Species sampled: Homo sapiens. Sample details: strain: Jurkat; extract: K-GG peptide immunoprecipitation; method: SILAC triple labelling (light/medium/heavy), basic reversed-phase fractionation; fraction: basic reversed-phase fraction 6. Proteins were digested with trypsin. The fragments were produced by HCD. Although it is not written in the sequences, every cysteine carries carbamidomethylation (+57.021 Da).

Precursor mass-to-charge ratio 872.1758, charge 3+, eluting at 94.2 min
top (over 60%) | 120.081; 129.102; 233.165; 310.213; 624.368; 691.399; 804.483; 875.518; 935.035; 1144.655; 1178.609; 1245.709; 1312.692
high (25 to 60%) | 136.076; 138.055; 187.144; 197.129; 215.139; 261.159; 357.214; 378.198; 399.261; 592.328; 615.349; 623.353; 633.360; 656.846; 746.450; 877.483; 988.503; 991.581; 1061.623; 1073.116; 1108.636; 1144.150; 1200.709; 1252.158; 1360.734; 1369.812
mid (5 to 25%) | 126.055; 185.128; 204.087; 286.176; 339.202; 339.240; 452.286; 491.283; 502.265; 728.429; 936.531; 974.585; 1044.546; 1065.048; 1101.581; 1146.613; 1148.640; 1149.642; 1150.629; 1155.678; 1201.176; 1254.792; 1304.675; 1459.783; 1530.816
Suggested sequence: ITIAAYLPLKAVDPSSVALVTLGSSK
Confidence: 99%
Elemental formula: C120H204N28O36 | Monoisotopic mass: 2613.4993 Da | Matched intensity: 69% | Backbone bonds with an ion: 19 of 25 | Protein match: Nuclear pore membrane glycoprotein 210 (NUP210, Q8TEM1) | Protein's organism: Homo sapiens | Residues the ladder does not order: I1-T2, P8-K10, G23-K26
Annotation: 129.102 is y1-H2O, 136.076 is imm. Y, 185.128 is internal-IA, 187.144 is a2, 197.129 is b2-H2O, 215.139 is b2, 286.176 is internal-TIA, 310.213 is b3-H2O, 339.240 is internal-PLK, 357.214 is internal-TIAA, 378.198 is y4, 399.261 is b4, 452.286 is b5-H2O, 491.283 is y5, 592.328 is y6, 615.349 is b6-H2O, 623.353 is y13 2+, 624.368 is internal-PLKAVD, 633.360 is b6, 691.399 is y7, 728.429 is b7-H2O, 746.450 is b7, 804.483 is y8, 875.518 is y9, 935.035 is y19 2+, 974.585 is y10, 991.581 is y20 2+, 1061.623 is y11, 1073.116 is y21 2+, 1108.636 is y22 2+, 1144.150 is y23 2+, 1144.655 is y23 2+ isotope, 1148.640 is y12, 1149.642 is y12 isotope, 1200.709 is y24 2+, 1245.709 is y13, 1254.792 is b12, 1360.734 is y14, 1369.812 is b13, 1459.783 is y15, 1530.816 is y16